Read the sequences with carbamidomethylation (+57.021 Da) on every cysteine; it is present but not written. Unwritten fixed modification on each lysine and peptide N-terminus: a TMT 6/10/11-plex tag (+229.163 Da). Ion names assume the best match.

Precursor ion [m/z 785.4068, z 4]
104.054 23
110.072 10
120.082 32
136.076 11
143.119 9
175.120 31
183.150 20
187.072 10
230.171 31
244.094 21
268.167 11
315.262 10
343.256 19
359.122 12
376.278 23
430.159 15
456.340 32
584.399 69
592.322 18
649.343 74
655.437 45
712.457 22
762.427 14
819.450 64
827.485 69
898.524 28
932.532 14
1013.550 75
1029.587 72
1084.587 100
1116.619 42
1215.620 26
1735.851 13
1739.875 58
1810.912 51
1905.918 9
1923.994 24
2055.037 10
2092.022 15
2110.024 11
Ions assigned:
104.054: immonium M
120.082: immonium F
175.120: y1+
187.072: int DA
230.171: intact tag
244.094: int AGD
268.167: int PLG
315.262: a1+
343.256: b1+
359.122: int GDAD
456.340: b2+
584.399: b3+
592.322: y6+
649.343: y7+
655.437: b4+
712.457: b5+
762.427: y8+
819.450: y9+
827.485: b6+
898.524: b7+
932.532: y10+
1013.550: b8+
1029.587: y11+
1084.587: b9+
1116.619: y12+
1215.620: b10+
1735.851: b16+
1739.875: y19+
1810.912: y20+
1905.918: b18-H2O+
1923.994: y21+
2055.037: y22+
2092.022: b20-H2O+
2110.024: b20+
Possible identities:
  LIQAGDADAMLAGGAESTVSPLGIGGFAAAR + a sodium ion in place of a proton (+21.982 Da) (site open) [90%]
Protein match: 3-oxoacyl-[acyl-carrier-protein] synthase 2 (fabF, Q0K8M3); Protein positions: 177-207; Taxon: Cupriavidus necator; Observed mass: 3137.598 Da

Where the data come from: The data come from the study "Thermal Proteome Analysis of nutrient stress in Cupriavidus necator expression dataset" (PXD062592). Taxonomy: Cupriavidus necator H16. Protease: trypsin. The instrument in this experiment was Q Exactive. Fragment peaks have been charge-reduced to 1+ wherever their charge could be determined.